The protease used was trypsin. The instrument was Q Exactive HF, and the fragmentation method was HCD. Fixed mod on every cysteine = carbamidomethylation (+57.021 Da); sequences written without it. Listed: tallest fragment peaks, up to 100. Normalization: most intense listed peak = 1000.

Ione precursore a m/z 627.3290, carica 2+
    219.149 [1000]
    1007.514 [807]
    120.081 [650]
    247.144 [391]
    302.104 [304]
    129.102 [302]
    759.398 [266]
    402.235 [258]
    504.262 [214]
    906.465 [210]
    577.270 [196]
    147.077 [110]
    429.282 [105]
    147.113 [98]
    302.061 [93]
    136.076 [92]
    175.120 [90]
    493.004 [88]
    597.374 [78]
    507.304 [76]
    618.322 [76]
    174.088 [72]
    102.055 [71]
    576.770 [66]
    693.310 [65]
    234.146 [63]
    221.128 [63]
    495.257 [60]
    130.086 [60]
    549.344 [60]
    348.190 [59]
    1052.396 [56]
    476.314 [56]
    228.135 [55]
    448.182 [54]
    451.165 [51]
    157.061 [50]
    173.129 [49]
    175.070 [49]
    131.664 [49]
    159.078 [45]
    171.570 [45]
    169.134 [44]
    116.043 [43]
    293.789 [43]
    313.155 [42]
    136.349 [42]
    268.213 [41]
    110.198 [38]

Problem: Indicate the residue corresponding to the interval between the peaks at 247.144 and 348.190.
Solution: Subtraction gives 101.046, which matches the residue mass of threonine (T) (101.048).

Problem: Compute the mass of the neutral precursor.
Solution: 1252.643 Da, obtained as 2 × (m/z − 1.00728).

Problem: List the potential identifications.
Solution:
1. FVTFSNEGPKK	99%

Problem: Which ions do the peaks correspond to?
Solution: immonium E at 102.055, immonium F at 120.081, y1-H2O at 129.102, y1-NH3 at 130.086, y1 at 147.113, a2 at 219.149, b2 at 247.144, b3 at 348.190, y4 at 429.282, b4 at 495.257, y9 2+ at 504.262, p-H2O 2+ at 618.322, y7 at 759.398, y8 at 906.465, y9 at 1007.514

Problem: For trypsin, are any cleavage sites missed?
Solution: 1 missed, following K10.

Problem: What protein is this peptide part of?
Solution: HAD family hydrolase (BSQ49_03215, A0A3Q8C8Y8, Liquorilactobacillus hordei), residues 171 to 181.

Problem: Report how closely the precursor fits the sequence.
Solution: The theoretical m/z is 627.3299, which gives an error of -1.4 ppm.